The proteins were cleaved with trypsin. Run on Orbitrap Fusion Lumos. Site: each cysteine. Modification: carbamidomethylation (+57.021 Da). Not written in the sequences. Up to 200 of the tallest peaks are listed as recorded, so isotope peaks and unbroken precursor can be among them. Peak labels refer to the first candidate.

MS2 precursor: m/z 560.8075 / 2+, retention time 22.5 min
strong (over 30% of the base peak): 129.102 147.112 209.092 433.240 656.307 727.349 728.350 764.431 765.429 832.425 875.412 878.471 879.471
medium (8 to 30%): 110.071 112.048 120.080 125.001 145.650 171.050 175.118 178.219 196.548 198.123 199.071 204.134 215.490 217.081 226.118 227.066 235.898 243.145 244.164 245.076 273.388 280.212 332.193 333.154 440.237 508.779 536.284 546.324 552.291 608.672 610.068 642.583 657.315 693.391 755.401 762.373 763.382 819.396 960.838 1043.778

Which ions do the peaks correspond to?
147.112 y1 +K | 204.134 y2 +G | 332.193 y4 +GA | 433.240 y5 +T | 546.324 y6 +I | 693.391 y7 +F | 764.431 y8 +A | 878.471 y9 +N | 243.145 b2 +NK | 129.102 y1-H2O | 226.118 b2-NH3 | 552.291 precursor-NH3²⁺ | 333.154 int. NAF | 120.080 imm F | 879.471 y9 13C

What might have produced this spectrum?
NKNAFITGAGK
Confidence: 99%

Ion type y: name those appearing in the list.
y1, y2, y4, y5, y6, y7, y8 and y9.

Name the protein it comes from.
Short-chain dehydrogenase/reductase SDR (Fjoh_5037, A5F9T3), residues 6 to 16.